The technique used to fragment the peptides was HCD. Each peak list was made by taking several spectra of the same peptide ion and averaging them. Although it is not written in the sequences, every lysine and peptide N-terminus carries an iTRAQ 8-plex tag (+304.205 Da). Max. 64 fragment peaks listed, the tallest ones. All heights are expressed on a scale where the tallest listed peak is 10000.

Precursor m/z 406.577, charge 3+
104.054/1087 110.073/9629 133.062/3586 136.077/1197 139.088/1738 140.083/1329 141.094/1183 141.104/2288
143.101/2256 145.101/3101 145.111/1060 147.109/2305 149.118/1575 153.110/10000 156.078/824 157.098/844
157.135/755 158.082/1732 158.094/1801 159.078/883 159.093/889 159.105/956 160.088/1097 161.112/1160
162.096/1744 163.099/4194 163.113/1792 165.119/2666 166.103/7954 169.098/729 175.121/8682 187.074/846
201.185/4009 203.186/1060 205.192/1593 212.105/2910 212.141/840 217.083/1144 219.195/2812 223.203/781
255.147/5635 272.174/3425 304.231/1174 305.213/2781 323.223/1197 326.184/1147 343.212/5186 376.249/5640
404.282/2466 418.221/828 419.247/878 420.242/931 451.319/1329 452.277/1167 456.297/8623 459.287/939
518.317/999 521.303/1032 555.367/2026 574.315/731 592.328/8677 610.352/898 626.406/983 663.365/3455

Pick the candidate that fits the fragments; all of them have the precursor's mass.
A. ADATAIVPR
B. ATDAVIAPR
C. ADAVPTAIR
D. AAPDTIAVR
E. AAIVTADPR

Option B: ATDAVIAPR.

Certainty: near certain
Fragment annotation: 158.094 (y1-NH3), 175.121 (y1), 255.147 (y2-NH3), 272.174 (y2), 305.213 (intact tag), 326.184 (y3-NH3), 343.212 (y3), 376.249 (b1), 456.297 (y4), 459.287 (b2-H2O), 555.367 (y5), 574.315 (b3-H2O), 592.328 (b3), 626.406 (y6), 663.365 (b4)